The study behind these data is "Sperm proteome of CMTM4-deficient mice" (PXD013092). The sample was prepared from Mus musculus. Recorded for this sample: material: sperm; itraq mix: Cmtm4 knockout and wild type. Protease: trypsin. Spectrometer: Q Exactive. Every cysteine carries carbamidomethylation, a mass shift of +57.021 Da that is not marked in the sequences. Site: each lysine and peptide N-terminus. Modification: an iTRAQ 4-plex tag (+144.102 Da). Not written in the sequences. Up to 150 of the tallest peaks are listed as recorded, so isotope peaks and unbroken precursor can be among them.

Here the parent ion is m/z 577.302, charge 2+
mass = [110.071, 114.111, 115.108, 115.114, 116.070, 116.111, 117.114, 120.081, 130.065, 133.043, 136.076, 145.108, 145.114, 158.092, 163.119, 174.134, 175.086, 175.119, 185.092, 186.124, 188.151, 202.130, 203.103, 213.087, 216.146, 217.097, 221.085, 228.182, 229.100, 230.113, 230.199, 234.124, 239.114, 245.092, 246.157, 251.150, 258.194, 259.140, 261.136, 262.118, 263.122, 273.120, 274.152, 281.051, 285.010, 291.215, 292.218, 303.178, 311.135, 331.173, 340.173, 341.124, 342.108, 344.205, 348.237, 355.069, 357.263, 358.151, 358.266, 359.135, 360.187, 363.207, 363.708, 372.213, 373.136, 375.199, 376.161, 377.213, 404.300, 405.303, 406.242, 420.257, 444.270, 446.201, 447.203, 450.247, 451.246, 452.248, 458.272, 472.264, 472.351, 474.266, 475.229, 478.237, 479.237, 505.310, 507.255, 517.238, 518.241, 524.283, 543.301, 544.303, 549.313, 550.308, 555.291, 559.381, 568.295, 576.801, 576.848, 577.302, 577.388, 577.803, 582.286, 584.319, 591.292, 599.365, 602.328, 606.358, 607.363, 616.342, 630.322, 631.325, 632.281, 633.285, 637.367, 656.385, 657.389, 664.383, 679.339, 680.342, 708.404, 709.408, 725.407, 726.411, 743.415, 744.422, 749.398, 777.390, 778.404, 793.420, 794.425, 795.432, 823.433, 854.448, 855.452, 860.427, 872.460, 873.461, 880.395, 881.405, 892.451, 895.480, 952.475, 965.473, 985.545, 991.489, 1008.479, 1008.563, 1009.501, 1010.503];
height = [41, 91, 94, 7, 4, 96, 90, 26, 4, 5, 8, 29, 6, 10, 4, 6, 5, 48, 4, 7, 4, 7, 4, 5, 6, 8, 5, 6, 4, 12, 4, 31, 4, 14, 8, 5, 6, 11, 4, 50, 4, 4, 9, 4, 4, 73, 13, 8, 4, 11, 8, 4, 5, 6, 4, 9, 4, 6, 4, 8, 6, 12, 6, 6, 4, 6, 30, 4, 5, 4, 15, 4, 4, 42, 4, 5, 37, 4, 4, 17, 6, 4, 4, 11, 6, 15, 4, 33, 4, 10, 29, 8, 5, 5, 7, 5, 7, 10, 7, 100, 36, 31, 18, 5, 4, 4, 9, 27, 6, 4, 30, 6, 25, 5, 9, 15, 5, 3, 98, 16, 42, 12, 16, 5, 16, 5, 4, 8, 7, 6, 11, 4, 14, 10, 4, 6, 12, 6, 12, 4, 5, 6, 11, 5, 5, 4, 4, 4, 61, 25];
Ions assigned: 114.111 -> tag reporter; 115.108 -> tag reporter; 115.114 -> tag reporter; 116.111 -> tag reporter; 117.114 -> tag reporter; 120.081 -> immonium F; 145.108 -> tag ion; 158.092 -> y1-NH3; 174.134 -> a1; 175.119 -> y1; 202.130 -> b1; 259.140 -> y2-NH3; 303.178 -> a2; 331.173 -> b2; 360.187 -> y3-NH3; 377.213 -> y3; 446.201 -> b3; 447.203 -> b3 13C; 507.255 -> y4-NH3; 517.238 -> b4; 518.241 -> b4 13C; 524.283 -> y4; 568.295 -> precursor-H2O++; 577.302 -> precursor++; 577.803 -> precursor++ 13C; 602.328 -> a5; 630.322 -> b5; 631.325 -> b5 13C; 637.367 -> y5; 708.404 -> y6; 709.408 -> y6 13C; 749.398 -> a6; 777.390 -> b6; 823.433 -> y7; 860.427 -> b7-H2O; 952.475 -> y8
Best match: GEDALFTTR [confident, 99%]
Elemental formula: C47[13C]3H80N13[15N]O17; Calculated monoisotopic mass: 1152.5897 Da; Bonds covered: 7 of 8; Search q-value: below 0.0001; Taxon: Mus musculus; Residues the ladder does not order: none